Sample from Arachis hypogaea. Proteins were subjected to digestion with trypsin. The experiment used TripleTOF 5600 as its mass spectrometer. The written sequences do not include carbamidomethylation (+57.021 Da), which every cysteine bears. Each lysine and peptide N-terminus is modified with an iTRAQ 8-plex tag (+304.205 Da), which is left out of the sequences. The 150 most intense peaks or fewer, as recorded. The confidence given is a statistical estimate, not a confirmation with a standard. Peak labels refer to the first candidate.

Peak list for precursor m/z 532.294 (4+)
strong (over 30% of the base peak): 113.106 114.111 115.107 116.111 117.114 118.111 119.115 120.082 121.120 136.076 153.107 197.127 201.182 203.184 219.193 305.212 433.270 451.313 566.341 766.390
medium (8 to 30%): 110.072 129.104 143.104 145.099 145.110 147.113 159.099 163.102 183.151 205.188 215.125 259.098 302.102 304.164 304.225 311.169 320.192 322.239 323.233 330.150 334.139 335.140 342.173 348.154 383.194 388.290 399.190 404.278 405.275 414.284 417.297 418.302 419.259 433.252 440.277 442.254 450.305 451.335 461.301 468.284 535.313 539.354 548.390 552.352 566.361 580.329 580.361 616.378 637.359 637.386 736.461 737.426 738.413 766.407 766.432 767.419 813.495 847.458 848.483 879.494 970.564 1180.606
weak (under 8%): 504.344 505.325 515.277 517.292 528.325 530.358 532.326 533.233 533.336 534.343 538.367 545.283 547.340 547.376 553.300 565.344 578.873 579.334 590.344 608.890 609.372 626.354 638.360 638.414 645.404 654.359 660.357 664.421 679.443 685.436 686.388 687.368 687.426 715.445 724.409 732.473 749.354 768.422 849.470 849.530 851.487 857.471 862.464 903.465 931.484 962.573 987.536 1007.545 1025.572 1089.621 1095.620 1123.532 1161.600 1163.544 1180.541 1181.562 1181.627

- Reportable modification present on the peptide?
  No modifications to list.

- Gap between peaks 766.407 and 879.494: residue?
  Observed 113.087, residue mass 113.084, matched to leucine or isoleucine (L/I).

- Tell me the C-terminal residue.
  Lysine (K)

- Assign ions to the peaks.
  451.313 y1, 566.341 y2, 736.461 y4, 849.530 y5, 847.458 y13(2+), 433.270 b1, 580.329 b2, 637.359 b3, 766.407 b4, 879.494 b5, 1123.532 b7, 862.464 b5-17, 1163.544 b8-17, 405.275 a1, 552.352 a2, 609.372 a3, 851.487 a5, 334.139 int FGE, 383.194 int DGPL, 305.212 tag ion, 113.106 tag reporter, 114.111 tag reporter, 115.107 tag reporter, 116.111 tag reporter, 117.114 tag reporter, 118.111 tag reporter, 119.115 tag reporter, 121.120 tag reporter, 638.360 b3 M+1

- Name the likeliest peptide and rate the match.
  1. QFGEIEDGPLGIDK, 0.99